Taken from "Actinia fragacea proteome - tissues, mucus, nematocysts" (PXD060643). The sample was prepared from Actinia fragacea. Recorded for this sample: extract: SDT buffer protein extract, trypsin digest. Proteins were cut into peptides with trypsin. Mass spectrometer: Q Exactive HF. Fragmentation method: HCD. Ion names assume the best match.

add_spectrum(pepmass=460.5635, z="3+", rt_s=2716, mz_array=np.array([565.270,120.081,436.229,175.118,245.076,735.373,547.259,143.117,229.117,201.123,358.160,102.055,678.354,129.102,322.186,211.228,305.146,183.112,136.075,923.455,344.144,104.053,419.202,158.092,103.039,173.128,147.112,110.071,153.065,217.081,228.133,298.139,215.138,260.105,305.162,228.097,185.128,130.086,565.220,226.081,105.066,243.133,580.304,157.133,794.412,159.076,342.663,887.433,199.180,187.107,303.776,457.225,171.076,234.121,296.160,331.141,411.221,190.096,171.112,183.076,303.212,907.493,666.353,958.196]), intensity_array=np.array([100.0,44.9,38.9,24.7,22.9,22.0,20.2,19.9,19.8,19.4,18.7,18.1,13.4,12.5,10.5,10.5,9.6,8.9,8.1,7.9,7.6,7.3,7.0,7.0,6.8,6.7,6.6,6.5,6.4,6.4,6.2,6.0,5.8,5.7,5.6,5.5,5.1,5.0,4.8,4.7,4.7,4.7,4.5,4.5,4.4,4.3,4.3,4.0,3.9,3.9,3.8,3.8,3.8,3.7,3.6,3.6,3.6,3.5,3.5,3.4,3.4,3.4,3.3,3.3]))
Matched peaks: 175.118 is y1; 322.186 is y2; 436.229 is y3; 565.270 is y4; 678.354 is y5; 735.373 is y6; 923.455 is y8; 229.117 is b2; 358.160 is b3; 457.225 is b4; 158.092 is y1-NH3; 305.162 is y2-NH3; 419.202 is y3-NH3; 547.259 is y4-H2O; 201.123 is a2; 143.117 is int. GI-CO; 159.076 is int. TG; 171.112 is int. GI; 187.107 is int. VS; 215.138 is int. IE-CO; 217.081 is int. DE-CO; 243.133 is int. IE; 245.076 is int. DE; 344.144 is int. DEV; 102.055 is imm. E; 120.081 is imm. F
Candidate: LDEVSTGIENFR
Confidence in the match: 0.99
Chemical formula: C59H94N16O22 | Calculated mass: 1378.6729 Da | Precursor mass error: -3.0 ppm | Intensity explained: 69% | Cleavages seen: 9 of 11 | Precursor neutral mass: 1378.669 Da | Order not shown by the fragments: L1-D2, S5-T6